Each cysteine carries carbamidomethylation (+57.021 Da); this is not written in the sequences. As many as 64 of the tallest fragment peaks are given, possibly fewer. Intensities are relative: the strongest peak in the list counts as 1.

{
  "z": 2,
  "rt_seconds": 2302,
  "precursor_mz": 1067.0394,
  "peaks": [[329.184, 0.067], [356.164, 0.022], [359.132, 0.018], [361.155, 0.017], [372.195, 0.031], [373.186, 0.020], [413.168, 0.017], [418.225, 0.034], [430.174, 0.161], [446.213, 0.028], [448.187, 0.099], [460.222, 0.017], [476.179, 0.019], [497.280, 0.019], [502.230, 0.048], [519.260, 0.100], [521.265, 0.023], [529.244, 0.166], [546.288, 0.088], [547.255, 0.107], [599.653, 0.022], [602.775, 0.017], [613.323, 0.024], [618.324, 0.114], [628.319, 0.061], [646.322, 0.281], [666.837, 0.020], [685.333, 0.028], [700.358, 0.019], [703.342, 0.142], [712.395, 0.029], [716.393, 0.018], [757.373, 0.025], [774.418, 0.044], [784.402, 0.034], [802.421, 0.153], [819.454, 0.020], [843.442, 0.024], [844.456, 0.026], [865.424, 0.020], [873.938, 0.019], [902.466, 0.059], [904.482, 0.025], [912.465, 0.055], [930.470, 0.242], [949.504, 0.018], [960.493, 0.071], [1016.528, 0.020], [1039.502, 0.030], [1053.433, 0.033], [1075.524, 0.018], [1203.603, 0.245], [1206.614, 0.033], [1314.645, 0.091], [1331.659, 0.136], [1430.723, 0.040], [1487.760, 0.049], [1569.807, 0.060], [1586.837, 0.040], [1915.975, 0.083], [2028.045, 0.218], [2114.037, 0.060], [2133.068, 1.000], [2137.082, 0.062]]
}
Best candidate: SMTGAVVGVQPFGGEGLSGTGPK [fairly confident, 90%]
Mods: none
Precursor mass error: +3.3 ppm
Cleavages seen: 9 of 22
Protein: Bifunctional protein PutA (putA, A0A0H3C5Q1)
Residues: 975-997
Species: Caulobacter vibrioides
Observed mass: 2132.064 Da
Peak identities:
mz,ion
2133.068,precursor
646.322,b7
1203.603,y13
930.470,b10
2028.045,y22-H2O
529.244,b6-H2O
430.174,b5-H2O
802.421,b9
703.342,b8
1331.659,y14
618.324,a7
547.255,b6
519.260,a6
448.187,b5
1314.645,y14-NH3
546.288,y6
329.184,int. TGAV
628.319,b7-H2O
1569.807,y17-NH3
902.466,y10
912.465,b10-H2O
1487.760,y16
774.418,a9
1430.723,y15
1586.837,y17
784.402,b9-H2O
685.333,b8-H2O
843.442,y18++
373.186,int. QPF
716.393,y8
361.155,int. MTGA

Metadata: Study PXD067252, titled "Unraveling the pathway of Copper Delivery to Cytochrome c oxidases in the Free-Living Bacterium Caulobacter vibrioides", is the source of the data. Species: Caulobacter vibrioides NA1000. Experimental condition: strain: NA1000; material: whole cells. The protein sample was treated with trypsin for digestion. Acquisition instrument: timsTOF Pro.